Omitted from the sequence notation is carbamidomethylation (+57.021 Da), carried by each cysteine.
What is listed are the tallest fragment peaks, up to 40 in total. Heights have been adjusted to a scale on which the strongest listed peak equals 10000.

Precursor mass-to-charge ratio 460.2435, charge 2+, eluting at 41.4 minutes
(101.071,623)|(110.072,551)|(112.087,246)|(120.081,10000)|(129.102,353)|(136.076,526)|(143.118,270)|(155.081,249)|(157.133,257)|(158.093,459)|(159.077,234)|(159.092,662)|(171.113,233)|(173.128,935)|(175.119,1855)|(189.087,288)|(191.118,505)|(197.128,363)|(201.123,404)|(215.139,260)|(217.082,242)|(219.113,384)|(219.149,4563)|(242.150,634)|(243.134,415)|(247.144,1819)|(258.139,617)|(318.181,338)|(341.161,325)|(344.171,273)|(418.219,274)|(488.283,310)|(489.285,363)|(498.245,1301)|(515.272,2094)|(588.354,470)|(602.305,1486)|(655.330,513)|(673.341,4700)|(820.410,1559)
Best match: VFASPGWR, high
Mods: none | Chemical formula: C44H62N12O10 | Intensity explained: 82% | Bond coverage: 6 of 7 | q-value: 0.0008 | Precursor neutral mass: 918.472 Da | Termini: one end was not made by the enzyme
Marked peaks: 112.087 is R-NH3 immonium, 120.081 is F immonium, 155.081 is int. PG, 158.093 is y(1)-NH3, 159.077 is int. AS, 159.092 is W immonium, 175.119 is y(1), 191.118 is int. FA-CO, 219.113 is int. FA, 219.149 is a(2), 247.144 is b(2), 258.139 is y(4)++, 318.181 is b(3), 341.161 is int. PGW, 344.171 is y(2)-NH3, 418.219 is y(3), 498.245 is y(4)-NH3, 515.272 is y(4), 602.305 is y(5), 655.330 is y(6)-H2O, 673.341 is y(6), 820.410 is y(7)

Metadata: The sample analysed here came from Synechococcus elongatus PCC 7942 = FACHB-805. Experimental condition: strain: PCC 7942; material: isolated thylakoid membranes; genotype: wild type; medium: BG11; treatment: growth light (40 µmol photons m-2 s-1); time: 14 days. Peptides were generated by digestion with trypsin. Data were collected on Q Exactive.